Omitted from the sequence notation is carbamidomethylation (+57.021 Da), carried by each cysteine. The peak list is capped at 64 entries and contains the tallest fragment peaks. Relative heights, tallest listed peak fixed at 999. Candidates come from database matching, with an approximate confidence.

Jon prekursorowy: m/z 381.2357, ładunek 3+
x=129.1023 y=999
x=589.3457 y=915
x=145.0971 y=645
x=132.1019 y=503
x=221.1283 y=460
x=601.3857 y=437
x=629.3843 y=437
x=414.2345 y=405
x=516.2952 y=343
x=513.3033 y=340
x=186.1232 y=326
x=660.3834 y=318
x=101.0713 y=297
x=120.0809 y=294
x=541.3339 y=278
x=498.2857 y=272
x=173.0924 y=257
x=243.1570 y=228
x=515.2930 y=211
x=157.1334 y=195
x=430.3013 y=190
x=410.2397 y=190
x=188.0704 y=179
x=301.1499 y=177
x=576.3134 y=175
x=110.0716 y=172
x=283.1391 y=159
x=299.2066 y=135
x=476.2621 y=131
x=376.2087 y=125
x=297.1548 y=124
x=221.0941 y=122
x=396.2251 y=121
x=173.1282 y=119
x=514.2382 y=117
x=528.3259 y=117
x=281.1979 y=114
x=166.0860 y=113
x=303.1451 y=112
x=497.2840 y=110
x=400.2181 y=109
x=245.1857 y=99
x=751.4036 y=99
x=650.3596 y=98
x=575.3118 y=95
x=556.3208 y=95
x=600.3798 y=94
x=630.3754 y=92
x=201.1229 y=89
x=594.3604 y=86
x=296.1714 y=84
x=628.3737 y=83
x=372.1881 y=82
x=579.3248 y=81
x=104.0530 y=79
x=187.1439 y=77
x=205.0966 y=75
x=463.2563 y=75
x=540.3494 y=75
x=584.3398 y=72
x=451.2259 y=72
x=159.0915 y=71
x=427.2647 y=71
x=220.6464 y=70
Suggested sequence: DGKIVAQGKLL (confidence 0.99)
Mods: none | Chemical formula: C51H92N14O15 | Theoretical neutral mass: 1140.6867 Da | Precursor mass error: -1.2 ppm | Share of listed intensity explained: 24% | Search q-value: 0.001 | From protein: Triple functional domain protein (TRIO, O75962) | Position in protein: 2155-2165 | Observed mass: 1140.685 Da | Order taken from the database: D1-K3
Annotation:
| m/z | ion |
|---|---|
| 132.1019 | y1 |
| 414.2345 | b4 |
| 513.3033 | b5 |
| 101.0713 | imm. Q |
| 541.3339 | y5-NH3 |
| 430.3013 | y4 |
| 301.1499 | b3 |
| 283.1391 | b3-H2O |
| 299.2066 | int GKI |
| 376.2087 | b8-H2O++ |
| 396.2251 | b4-H2O |
| 245.1857 | y2 |
| 751.4036 | b8-H2O |
| 187.1439 | y3++ |
| 584.3398 | b6 |
| 427.2647 | int QGKL |

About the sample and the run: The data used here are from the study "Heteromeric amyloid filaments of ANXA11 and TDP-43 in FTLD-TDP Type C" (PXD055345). Species sampled: Homo sapiens. Sample conditions: material: prefrontal cortex, sarkosyl-insoluble filament extract; clinical group: FTLD-TDP type C; extract: sarkosyl-insoluble, chymotrypsin digest; fraction: 3. Peptides were produced with chymotrypsin as the protease. Instrument and fragmentation method: Q Exactive Plus, HCD.